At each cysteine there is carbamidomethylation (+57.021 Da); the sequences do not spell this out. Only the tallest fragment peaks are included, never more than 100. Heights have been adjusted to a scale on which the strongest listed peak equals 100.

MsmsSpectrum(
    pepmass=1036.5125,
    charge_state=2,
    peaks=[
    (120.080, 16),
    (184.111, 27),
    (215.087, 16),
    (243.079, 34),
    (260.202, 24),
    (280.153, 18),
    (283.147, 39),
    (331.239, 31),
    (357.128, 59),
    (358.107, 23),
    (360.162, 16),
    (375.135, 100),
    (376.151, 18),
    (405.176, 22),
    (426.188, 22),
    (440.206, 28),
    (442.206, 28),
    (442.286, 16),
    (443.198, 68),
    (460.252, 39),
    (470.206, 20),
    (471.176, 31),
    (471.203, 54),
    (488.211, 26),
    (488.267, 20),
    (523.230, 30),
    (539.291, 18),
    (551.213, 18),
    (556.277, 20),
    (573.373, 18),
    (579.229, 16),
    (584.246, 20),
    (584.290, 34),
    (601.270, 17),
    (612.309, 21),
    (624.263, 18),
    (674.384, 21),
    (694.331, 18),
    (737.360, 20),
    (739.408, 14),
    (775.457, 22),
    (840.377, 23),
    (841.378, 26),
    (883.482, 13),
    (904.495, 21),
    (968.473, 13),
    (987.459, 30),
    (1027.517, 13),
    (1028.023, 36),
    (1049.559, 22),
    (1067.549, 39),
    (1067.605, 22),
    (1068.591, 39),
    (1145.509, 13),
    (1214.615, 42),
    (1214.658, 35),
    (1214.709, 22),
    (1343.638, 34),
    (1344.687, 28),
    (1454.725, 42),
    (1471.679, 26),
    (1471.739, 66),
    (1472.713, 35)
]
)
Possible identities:
1. QMDLLQEFYETTLEALK 0.99
Mods: none; Elemental formula: C93H146N20O31S; Precursor mass error: -3.8 ppm; Intensity explained: 43%; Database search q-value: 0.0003; Source protein: COP9 signalosome complex subunit 2 (COPS2, P61201); Location: 124-140; Taxon: Homo sapiens; Precursor neutral mass: 2071.010 Da; Residues the ladder does not order: Q1-D3, Q6-E7, T11-E14, L16-K17
Interpreted peaks: 120.08 immonium F, 243.08 b2-NH3, 260.20 y2, 331.24 y3, 357.13 b3-H2O, 358.11 b3-NH3, 360.16 int MDL, 375.14 b3, 405.18 int QEF, 470.21 b4-H2O, 488.21 b4, 775.46 y7, 840.38 b7-H2O, 841.38 b7-NH3, 904.50 y8, 987.46 b8-H2O, 1027.52 precursor-H2O^2+, 1028.02 precursor-NH3^2+, 1049.56 y9-H2O, 1067.55 y9, 1214.62 y10, 1454.73 y12-NH3, 1471.74 y12

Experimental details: Sample: Homo sapiens. Tryptic peptides from 4 µg cell lysate, injected onto 2 m monolithic silica C18 capillary column (100 µm i.d.), 8 h gradient at 500 nL/min, TripleTOF 5600. The sample: material: induced pluripotent stem cells; strain: 32R1-P32. The digest was prepared with trypsin. Instrument of acquisition: TripleTOF 5600.